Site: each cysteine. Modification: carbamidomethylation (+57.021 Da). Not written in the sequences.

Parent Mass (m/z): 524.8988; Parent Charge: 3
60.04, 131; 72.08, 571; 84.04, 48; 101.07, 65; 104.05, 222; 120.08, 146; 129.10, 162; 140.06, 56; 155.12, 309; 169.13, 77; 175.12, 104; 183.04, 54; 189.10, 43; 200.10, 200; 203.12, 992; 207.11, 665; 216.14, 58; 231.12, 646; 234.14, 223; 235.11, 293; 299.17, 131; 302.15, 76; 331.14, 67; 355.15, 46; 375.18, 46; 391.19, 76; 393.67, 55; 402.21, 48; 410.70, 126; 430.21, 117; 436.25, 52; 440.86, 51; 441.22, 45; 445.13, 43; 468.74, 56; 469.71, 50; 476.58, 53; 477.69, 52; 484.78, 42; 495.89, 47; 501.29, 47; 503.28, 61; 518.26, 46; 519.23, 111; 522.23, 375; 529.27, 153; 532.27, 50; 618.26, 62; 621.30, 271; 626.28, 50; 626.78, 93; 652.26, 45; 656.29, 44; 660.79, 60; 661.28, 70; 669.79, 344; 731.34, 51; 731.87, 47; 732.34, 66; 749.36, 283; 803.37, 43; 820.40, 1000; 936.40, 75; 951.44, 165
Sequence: SFSDVTGHEYTDSK
Confidence: 0.70
Other candidates: none of these (prob. 0.30)
Neutral mass: 1571.675 Da
Marked peaks: y2 (234.14); y8 (936.40); y9++ (519.23); y11++ (626.28); y12++ (669.79); y13+++ (495.89); b2 (235.11); y1-H2O (129.10); y12-H2O++ (660.79); a1 (60.04); a2 (207.11); immonium V (72.08); immonium E-H2O (84.04); immonium F (120.08)

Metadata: Species of origin: Haloferax mediterranei ATCC 33500. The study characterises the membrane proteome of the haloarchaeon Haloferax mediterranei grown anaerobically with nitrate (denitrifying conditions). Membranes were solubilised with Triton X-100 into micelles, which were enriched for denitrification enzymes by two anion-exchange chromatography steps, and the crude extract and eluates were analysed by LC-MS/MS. For digestion, trypsin was used. Fragmentation | CID.